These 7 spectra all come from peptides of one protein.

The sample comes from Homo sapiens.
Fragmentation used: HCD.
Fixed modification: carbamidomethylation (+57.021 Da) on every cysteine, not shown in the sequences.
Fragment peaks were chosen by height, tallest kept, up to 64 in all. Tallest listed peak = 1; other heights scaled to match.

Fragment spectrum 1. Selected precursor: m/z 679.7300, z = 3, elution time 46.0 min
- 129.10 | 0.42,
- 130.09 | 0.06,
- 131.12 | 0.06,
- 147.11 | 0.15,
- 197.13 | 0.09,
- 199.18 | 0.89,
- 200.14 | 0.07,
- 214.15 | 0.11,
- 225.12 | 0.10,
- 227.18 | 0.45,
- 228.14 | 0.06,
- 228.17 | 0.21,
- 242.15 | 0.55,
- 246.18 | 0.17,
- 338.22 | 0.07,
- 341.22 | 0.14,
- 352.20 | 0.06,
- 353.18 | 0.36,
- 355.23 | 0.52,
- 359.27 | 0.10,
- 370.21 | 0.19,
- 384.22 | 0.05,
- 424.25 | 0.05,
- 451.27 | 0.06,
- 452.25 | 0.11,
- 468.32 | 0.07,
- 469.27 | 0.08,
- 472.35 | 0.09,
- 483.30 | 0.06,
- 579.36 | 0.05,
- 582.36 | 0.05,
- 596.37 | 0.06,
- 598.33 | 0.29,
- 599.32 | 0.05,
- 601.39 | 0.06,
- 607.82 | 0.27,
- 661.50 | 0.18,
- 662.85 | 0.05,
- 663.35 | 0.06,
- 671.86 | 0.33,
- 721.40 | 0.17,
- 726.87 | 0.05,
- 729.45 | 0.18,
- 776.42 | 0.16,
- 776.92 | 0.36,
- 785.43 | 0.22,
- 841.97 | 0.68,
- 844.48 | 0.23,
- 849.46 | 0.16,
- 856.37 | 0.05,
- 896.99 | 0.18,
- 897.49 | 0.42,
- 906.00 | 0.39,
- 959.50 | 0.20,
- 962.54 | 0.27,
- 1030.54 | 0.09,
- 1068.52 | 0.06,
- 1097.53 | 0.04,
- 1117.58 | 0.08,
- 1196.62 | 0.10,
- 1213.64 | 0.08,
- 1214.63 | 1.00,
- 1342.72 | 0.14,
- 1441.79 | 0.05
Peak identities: 129.10: y1-H2O, 130.09: y1-NH3, 147.11: y1, 199.18: a2, 200.14: int(QV-CO), 214.15: int(LQ-CO), 227.18: b2, 228.14: int(QV), 228.17: y2-H2O, 242.15: int(LQ), 246.18: y2, 341.22: int(LQV), 355.23: b3, 359.27: y3, 370.21: int(QLQ), 384.22: int(KPSA), 468.32: b4, 472.35: y4, 483.30: int(LQLQ), 596.37: b5, 601.39: y5, 607.82: y11 2+, 663.35: y12-NH3 2+, 671.86: y12 2+, 721.40: y13 2+, 729.45: y6, 776.42: y14-H2O 2+, 776.92: y14-NH3 2+, 785.43: y14 2+, 841.97: y15 2+, 844.48: y7, 896.99: y16-H2O 2+, 897.49: y16-NH3 2+, 906.00: y16 2+, 959.50: y8, 962.54: y17 2+, 1030.54: y9, 1117.58: y10, 1196.62: y11-H2O, 1214.63: y11, 1342.72: y12, 1441.79: y13
Top candidate: ILQLQVKPSAN[+0.9840]DQELLVK
Chance of being right: 90%

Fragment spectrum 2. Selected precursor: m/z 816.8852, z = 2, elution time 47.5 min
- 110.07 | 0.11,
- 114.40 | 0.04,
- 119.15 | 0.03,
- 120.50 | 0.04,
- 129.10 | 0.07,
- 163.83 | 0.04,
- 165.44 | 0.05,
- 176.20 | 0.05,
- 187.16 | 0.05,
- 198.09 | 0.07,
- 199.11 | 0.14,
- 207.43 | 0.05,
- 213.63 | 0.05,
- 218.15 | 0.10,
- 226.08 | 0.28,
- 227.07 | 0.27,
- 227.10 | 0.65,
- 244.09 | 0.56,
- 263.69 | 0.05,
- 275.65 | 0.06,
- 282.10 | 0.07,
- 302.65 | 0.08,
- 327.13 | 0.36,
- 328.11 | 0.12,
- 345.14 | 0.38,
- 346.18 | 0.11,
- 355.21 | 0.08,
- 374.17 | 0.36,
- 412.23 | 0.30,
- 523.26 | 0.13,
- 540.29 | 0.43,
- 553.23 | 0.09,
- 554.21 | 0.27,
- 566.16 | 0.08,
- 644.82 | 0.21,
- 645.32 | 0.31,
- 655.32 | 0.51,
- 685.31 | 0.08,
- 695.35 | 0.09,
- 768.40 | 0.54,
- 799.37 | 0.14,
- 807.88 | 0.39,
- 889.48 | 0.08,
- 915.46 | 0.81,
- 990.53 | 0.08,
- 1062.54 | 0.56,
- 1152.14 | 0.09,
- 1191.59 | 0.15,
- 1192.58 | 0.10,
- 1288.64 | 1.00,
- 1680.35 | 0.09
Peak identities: 110.07: imm H, 129.10: y1-H2O, 199.11: int(TP), 218.15: y2, 226.08: b2-H2O, 227.07: b2-NH3, 227.10: int(PE), 244.09: b2, 327.13: b3-H2O, 328.11: b3-NH3, 345.14: b3, 355.21: y3, 374.17: int(PEF), 412.23: y4, 523.26: y5-NH3, 540.29: y5, 553.23: b5-H2O, 554.21: b5-NH3, 644.82: y11 2+, 645.32: y11 2+ M+1, 655.32: y6, 695.35: y12 2+, 768.40: y7, 807.88: p-H2O 2+, 915.46: y8, 1062.54: y9, 1191.59: y10, 1288.64: y11
Top candidate: QDTPEFFIDQGHAK
Chance of being right: 99%

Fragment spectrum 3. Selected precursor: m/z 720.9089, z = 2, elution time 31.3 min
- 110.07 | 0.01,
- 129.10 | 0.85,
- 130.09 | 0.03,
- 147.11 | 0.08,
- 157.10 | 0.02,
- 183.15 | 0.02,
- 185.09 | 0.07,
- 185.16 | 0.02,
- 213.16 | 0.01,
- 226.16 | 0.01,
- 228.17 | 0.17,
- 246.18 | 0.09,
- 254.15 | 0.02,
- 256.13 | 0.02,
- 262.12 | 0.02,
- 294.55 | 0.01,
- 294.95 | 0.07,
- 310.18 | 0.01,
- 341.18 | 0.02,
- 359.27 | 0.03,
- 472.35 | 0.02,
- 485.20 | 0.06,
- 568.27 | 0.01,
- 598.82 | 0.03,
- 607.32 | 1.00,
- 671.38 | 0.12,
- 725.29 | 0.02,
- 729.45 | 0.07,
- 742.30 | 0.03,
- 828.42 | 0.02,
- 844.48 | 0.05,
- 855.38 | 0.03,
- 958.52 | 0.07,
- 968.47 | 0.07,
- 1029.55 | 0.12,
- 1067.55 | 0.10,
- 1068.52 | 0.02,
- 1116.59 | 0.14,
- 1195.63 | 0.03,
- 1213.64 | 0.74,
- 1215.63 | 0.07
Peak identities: 129.10: y1-H2O, 130.09: y1-NH3, 147.11: y1, 157.10: int(PS-CO), 185.09: int(PS), 226.16: int(KP), 228.17: b2, 246.18: y2, 256.13: int(PSA), 359.27: y3, 472.35: y4, 485.20: int(PSAND), 598.82: y11-NH3 2+, 607.32: y11 2+, 729.45: y6, 844.48: y7, 958.52: y8, 1029.55: y9, 1116.59: y10, 1195.63: b11, 1213.64: y11
Top candidate: VKPSANDQELLVK
Chance of being right: 99%

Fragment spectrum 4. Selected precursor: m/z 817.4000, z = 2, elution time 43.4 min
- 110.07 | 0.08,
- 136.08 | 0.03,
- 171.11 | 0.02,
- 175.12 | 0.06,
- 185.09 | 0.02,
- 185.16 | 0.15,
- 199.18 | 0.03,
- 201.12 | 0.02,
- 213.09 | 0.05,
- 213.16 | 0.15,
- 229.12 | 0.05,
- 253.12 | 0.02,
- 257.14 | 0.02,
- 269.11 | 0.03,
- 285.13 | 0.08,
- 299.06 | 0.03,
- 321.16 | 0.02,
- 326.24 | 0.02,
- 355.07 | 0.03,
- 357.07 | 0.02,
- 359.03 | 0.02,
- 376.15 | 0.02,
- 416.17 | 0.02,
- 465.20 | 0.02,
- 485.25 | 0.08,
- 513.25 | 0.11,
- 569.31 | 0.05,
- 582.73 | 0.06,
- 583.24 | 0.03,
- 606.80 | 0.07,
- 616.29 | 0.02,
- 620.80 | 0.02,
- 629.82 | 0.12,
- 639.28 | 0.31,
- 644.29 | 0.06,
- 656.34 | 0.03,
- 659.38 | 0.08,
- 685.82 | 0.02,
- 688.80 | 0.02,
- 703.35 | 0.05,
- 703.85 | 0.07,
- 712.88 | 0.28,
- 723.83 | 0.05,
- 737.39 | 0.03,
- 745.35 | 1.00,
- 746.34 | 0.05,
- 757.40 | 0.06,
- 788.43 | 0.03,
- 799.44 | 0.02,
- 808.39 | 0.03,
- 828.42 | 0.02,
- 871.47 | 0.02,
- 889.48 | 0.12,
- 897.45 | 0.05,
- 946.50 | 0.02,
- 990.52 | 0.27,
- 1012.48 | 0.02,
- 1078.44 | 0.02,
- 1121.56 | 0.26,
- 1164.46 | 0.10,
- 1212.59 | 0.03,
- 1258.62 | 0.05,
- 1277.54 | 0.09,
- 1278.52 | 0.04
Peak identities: 110.07: imm H, 175.12: y1, 201.12: a2, 229.12: b2, 416.17: int(FHM), 485.25: a4, 513.25: b4, 616.29: a5, 629.82: y11 2+, 644.29: b5, 659.38: y6, 703.35: y12 2+, 788.43: y7, 808.39: p-H2O 2+, 871.47: y8-H2O, 889.48: y8, 990.52: y9, 1121.56: y10, 1258.62: y11
Top candidate: VEFHMTTEAQATIR
Chance of being right: 90%

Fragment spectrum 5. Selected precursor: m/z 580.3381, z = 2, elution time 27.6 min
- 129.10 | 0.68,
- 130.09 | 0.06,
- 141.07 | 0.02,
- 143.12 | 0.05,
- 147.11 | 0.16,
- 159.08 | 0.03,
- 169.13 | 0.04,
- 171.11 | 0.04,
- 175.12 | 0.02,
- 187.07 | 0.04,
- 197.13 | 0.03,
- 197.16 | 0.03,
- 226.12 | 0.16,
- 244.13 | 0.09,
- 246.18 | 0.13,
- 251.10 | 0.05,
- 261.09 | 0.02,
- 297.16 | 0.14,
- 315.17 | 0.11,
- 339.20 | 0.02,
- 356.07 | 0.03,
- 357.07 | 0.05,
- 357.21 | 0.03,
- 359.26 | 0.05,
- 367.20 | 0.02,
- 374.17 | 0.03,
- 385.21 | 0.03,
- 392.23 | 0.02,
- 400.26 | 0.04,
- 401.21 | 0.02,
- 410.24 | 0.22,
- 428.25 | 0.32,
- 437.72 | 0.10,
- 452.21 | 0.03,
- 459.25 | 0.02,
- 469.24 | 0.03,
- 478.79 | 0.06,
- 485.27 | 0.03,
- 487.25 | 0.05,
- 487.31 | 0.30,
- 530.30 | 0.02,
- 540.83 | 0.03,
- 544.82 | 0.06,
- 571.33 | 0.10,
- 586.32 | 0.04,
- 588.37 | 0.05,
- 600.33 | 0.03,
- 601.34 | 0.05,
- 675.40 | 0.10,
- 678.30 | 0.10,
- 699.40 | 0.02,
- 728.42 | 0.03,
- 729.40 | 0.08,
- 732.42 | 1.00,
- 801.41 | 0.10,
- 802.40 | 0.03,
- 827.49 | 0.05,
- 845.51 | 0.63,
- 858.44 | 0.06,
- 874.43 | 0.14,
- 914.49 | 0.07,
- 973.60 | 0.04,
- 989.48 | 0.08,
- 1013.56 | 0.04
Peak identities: 129.10: y1-H2O, 130.09: y1-NH3, 143.12: int(LG-CO), 147.11: y1, 159.08: a2, 171.11: int(LG), 187.07: b2, 244.13: int(DK), 246.18: y2, 297.16: b3-H2O, 315.17: b3, 357.21: int(DKL), 359.26: y3, 374.17: int(GSTQ), 400.26: a4, 401.21: b8 2+, 410.24: b4-H2O, 428.25: b4, 478.79: y9-NH3 2+, 485.27: b5, 487.31: y9 2+, 544.82: y10 2+, 571.33: p-H2O 2+, 588.37: y5, 675.40: y6, 732.42: y7, 801.41: b8, 827.49: y8-H2O, 845.51: y8, 914.49: b9, 973.60: y9, 1013.56: b10
Top candidate: ADKLGSTQIVK
Chance of being right: 99%

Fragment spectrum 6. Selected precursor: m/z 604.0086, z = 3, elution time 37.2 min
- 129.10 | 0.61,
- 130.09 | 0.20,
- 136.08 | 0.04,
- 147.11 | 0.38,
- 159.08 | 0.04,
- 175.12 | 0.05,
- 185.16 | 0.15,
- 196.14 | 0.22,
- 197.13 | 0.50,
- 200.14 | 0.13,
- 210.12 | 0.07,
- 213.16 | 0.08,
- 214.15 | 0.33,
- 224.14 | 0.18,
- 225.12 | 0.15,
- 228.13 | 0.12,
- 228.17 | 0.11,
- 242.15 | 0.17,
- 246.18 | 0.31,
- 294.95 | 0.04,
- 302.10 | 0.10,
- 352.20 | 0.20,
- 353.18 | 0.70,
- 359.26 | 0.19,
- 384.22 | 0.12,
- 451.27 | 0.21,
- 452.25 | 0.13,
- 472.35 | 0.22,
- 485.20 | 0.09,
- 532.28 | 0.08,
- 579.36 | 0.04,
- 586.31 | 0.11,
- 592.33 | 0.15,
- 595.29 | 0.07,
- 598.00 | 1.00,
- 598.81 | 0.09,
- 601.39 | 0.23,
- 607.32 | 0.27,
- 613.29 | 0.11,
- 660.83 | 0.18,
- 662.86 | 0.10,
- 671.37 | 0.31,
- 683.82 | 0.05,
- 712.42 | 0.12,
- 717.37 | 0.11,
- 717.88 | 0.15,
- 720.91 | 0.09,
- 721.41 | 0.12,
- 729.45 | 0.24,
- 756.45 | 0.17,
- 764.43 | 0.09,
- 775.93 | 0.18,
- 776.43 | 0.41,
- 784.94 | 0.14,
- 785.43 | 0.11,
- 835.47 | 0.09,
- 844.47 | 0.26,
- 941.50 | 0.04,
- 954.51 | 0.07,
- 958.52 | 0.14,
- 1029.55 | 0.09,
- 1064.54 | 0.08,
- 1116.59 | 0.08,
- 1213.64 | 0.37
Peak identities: 129.10: y1-H2O, 130.09: y1-NH3, 147.11: y1, 159.08: int(SA), 185.16: int(LV-CO), 200.14: int(QV-CO), 213.16: int(LV), 214.15: a2, 224.14: b2-H2O, 225.12: b2-NH3, 228.13: int(QV), 228.17: y2-H2O, 242.15: b2, 246.18: y2, 352.20: b3-H2O, 353.18: b3-NH3, 359.26: y3, 384.22: int(KPSA), 451.27: b4-H2O, 452.25: b4-NH3, 472.35: y4, 485.20: int(PSAND), 532.28: b10-H2O 2+, 579.36: b5-H2O, 598.00: p-H2O 3+, 598.81: y11-NH3 2+, 601.39: y5, 607.32: y11 2+, 660.83: b12-H2O 2+, 662.86: y12-NH3 2+, 671.37: y12 2+, 712.42: y6-NH3, 717.37: b13-H2O 2+, 717.88: b13-H2O 2+ M+1, 720.91: y13 2+, 721.41: y13 2+ M+1, 729.45: y6, 764.43: b7-NH3, 775.93: y14-H2O 2+, 776.43: y14-NH3 2+, 784.94: y14 2+, 835.47: b8-NH3, 844.47: y7, 941.50: y8-NH3, 958.52: y8, 1029.55: y9, 1064.54: b10-NH3, 1116.59: y10, 1213.64: y11
Top candidate: QLQVKPSANDQELLVK
Chance of being right: 99%

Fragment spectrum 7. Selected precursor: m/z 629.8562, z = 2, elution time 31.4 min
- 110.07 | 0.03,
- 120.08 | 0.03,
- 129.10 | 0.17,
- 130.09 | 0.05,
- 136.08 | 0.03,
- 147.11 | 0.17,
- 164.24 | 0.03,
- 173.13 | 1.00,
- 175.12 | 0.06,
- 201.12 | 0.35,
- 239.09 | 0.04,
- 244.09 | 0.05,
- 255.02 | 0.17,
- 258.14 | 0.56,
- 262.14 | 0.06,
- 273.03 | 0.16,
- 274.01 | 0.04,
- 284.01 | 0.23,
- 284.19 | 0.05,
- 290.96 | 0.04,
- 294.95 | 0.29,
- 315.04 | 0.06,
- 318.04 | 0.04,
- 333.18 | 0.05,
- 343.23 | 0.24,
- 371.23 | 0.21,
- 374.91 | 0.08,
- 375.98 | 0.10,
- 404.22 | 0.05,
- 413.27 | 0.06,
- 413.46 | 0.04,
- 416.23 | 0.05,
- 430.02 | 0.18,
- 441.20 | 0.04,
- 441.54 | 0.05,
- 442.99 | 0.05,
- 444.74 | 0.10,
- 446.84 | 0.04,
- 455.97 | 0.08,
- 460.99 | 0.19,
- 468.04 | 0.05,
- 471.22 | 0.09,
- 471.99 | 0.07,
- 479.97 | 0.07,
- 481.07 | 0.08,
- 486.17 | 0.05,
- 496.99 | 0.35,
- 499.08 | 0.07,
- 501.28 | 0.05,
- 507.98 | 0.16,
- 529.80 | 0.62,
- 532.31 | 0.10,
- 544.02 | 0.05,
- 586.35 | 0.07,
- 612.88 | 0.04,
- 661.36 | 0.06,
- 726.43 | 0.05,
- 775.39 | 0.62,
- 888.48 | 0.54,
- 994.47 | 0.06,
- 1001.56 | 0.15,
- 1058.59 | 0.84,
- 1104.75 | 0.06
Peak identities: 129.10: y1-H2O, 130.09: y1-NH3, 147.11: y1, 173.13: a2, 201.12: b2, 244.09: int(NE), 258.14: b3, 262.14: y2, 284.19: int(IGL), 333.18: y3, 343.23: a4, 371.23: b4, 404.22: y4, 444.74: y8 2+, 501.28: y9 2+, 529.80: y10 2+, 532.31: y5, 586.35: y11 2+, 661.36: y6, 775.39: y7, 888.48: y8, 1001.56: y9, 1058.59: y10
Top candidate: SIGLINEKAADK
Chance of being right: 99%

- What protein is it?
  BPI fold-containing family B member 1 (BPIFB1, Q8TDL5).

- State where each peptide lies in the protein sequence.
  ILQLQVKPSANDQELLVK (94-111), QLQVKPSANDQELLVK (96-111), VKPSANDQELLVK (99-111), VEFHMTTEAQATIR (129-142), SIGLINEKAADK (320-331), ADKLGSTQIVK (329-339), QDTPEFFIDQGHAK (343-356).

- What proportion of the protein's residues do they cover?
  Covered residues: 66/484 (14%).